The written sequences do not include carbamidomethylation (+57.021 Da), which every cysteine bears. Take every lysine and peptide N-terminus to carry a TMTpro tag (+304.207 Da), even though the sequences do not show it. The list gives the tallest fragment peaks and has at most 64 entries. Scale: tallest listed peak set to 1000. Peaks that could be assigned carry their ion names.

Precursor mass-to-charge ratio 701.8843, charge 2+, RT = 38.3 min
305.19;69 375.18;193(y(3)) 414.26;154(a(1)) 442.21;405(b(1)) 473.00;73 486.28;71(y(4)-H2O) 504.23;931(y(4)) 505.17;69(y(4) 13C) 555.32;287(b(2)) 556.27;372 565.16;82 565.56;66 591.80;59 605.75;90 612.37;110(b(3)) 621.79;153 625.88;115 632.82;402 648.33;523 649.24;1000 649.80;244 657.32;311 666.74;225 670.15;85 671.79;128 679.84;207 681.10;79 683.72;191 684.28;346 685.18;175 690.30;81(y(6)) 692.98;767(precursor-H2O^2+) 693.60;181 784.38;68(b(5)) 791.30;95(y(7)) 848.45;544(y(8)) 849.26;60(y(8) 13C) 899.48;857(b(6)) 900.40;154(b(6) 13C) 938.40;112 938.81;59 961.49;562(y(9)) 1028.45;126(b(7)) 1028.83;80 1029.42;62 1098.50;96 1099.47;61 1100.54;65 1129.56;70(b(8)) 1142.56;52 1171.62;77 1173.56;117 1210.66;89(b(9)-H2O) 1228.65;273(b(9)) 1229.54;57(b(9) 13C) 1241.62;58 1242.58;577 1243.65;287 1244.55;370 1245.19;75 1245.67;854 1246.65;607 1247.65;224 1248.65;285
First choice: HLGTADETVR, almost certain
Formula: C53[13C]7H100N16[15N]2O20
Monoisotopic mass: 1401.7537 Da
Explained intensity: 39%
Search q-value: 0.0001
Protein's organism: Streptomyces formicae
Neutral mass: 1401.754 Da
Order taken from the database: none

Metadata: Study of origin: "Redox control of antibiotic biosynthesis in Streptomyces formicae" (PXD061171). Species of origin: Streptomyces formicae. Sample details: material: whole-cell biomass; medium: SFM agar; time: 5 days growth. Protease used: trypsin. Peptides were fragmented with CID and the spectra were recorded on Orbitrap Eclipse. Low-resolution MS/MS; allow 0.5 m/z on fragment masses.